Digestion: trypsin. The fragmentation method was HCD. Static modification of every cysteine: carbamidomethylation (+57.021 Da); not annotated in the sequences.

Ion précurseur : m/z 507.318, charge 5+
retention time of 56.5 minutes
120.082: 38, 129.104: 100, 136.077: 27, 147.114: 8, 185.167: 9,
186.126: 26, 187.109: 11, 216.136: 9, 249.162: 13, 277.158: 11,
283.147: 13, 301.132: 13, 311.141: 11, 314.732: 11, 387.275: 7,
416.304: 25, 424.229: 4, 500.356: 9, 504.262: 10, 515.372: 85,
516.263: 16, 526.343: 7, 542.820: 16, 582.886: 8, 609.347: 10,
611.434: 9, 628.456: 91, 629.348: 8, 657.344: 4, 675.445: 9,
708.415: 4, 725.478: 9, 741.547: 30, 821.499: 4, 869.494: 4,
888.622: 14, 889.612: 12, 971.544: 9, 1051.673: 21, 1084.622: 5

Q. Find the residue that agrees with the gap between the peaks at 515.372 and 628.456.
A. The interval measures 113.084 and matches leucine or isoleucine (L/I), residue mass 113.084.

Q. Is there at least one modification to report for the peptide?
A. No, none.

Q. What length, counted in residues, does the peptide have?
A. Its length is 21 residues.

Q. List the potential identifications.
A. SKYHLKDVIVGKIYFLLVRIK - 99%

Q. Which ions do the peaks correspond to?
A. Imm-F (120.082), y1-H2O (129.104), Imm-Y (136.077), y1 (147.114), internal-GK (186.126), b2 (216.136), internal-IY-CO (249.162), internal-IY (277.158), internal-YF-CO (283.147), internal-YH (301.132), internal-YF (311.141), y5^2 (314.732), y3 (416.304), internal-IYF (424.229), y4 (515.372), b4 (516.263), y8^2 (526.343), b9^2 (542.820), y9^2 (582.886), y5-NH3 (611.434), y5 (628.456), b5 (629.348), y11^2 (675.445), y6 (741.547), y7 (888.622), b8 (971.544), y8 (1051.673), b9 (1084.622)